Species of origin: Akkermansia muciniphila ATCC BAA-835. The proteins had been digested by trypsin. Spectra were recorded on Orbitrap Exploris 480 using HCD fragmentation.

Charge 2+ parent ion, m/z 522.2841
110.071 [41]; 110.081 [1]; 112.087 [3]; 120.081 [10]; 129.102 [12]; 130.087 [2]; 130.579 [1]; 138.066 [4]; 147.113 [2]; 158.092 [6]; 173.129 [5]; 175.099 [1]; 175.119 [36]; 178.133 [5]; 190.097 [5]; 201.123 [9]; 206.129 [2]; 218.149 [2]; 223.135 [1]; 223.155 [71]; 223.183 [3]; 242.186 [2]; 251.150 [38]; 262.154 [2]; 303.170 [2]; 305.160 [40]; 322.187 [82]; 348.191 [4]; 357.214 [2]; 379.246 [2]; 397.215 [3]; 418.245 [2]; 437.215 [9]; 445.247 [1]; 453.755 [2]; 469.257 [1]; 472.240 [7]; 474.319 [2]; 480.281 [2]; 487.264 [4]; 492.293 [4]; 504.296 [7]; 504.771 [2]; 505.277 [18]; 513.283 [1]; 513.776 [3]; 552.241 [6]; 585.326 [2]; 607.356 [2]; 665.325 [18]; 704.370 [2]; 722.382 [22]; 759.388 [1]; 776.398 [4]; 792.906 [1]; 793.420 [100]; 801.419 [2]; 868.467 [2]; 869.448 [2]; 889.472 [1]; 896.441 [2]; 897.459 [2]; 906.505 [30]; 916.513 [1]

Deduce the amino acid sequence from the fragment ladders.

Precursor m/z = 522.2841, charge = 2+, neutral mass = 1042.554 Da.

y series, C-terminal residue first, counted from water plus a proton (19.018):
y1 175.119: +156.101 = R
y2 322.187: +147.068 = F
y3 437.215: +115.028 = D
y4 552.241: +115.026 = D
y5 665.325: +113.084 = L/I
y6 793.420: +128.095 = K
y7 906.505: +113.085 = L/I
MH+ exceeds the last y ion by 137.06, corresponding to H

The b series is read from the N-terminus and starts from a proton (1.007):
b2 251.150: +250.143 = a gap that may be H + L/I (this step gives no order)
b3 379.246: +128.096 = K
b5 607.356: +228.110 = a gap that may be D + L/I, or E + V, or M + P (this step gives no order)
b6 722.382: +115.026 = D
b7 869.448: +147.066 = F
MH+ less water exceeds the last b ion by 156.10, corresponding to R

The matched peptide is HIKLDDFR, calculated mass 1042.556 Da. These steps cannot tell L from I.

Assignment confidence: 99%
Matched peaks: y1 +R = 175.119 | y2 +F = 322.187 | y3 +D = 437.215 | y4 +D = 552.241 | y5 +L = 665.325 | y6 +K = 793.420 | y6++ = 397.215 | y7 +I = 906.505 | y7++ = 453.755 | b2 +HI = 251.150 | b3 +K = 379.246 | b5 +LD = 607.356 | b6 +D = 722.382 | b7 +F = 869.448 | y1-NH3 = 158.092 | y2-NH3 = 305.160 | y6-NH3 = 776.398 | y7-NH3 = 889.472 | y7-NH3++ = 445.247 | b4-H2O = 474.319 | b6-H2O = 704.370 | a2 = 223.155 | parent-H2O++ = 513.283 | parent-NH3++ = 513.776 | IK internal = 242.186 | KLD internal = 357.214 | KLDD internal = 472.240 | imm H = 110.071 | imm R-NH3 = 112.087 | imm F = 120.081